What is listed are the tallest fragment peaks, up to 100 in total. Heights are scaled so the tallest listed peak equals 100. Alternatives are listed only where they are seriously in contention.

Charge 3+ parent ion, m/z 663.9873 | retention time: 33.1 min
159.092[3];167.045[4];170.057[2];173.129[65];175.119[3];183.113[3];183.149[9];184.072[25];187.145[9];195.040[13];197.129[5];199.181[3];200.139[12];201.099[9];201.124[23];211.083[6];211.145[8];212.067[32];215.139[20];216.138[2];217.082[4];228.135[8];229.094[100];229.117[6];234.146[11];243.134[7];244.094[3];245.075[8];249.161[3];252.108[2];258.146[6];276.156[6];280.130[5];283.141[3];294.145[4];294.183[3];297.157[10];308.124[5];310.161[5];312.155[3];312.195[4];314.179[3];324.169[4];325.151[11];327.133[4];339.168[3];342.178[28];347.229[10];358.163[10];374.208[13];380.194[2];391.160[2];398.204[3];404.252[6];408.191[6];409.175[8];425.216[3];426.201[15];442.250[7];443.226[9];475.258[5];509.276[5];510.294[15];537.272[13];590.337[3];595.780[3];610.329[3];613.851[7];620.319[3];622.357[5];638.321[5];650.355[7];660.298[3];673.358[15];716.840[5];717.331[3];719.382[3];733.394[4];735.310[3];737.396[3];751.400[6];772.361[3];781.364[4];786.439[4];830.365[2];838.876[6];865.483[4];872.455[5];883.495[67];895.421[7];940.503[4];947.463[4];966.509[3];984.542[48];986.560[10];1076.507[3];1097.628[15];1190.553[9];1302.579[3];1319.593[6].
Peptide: SLLDELENENNEWKEK [99%]
Mods: none
Elemental formula: C85H132N22O33
Theoretical neutral mass: 1988.9327 Da
Precursor error: +3.7 ppm
Share of listed intensity explained: 19%
Cleavages seen: 12 of 15
Order not shown by the fragments: S1-L2, E15-K16
Peak labels:
ion	m/z
Imm-W	159.092
a2	173.129
b2-H2O	183.113
b2	201.124
y2-H2O	258.146
y2	276.156
y3	404.252
y4	590.337
y9^2	595.780
y10^2	660.298
y11^2	716.840
y5	719.382
y12-H2O^2	772.361
y12^2	781.364
y13-NH3^2	830.365
y13^2	838.876
y14^2	895.421
y7	947.463
y8	1076.507
y9	1190.553
y10-NH3	1302.579
y10	1319.593
Probable co-eluting peptide: NNITPLYYLSK, charge 2, m/z 663.36; its peaks: b2 229.094, y2 234.146, b3 342.178, y3 347.229, b4 443.226, y4 510.294, y5 673.358, y6 786.439, y7 883.495, y8 984.542, y9 1097.628

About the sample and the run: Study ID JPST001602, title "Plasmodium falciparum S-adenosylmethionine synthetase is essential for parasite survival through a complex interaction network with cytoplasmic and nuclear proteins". For digestion, trypsin was used. Fragmentation type: HCD.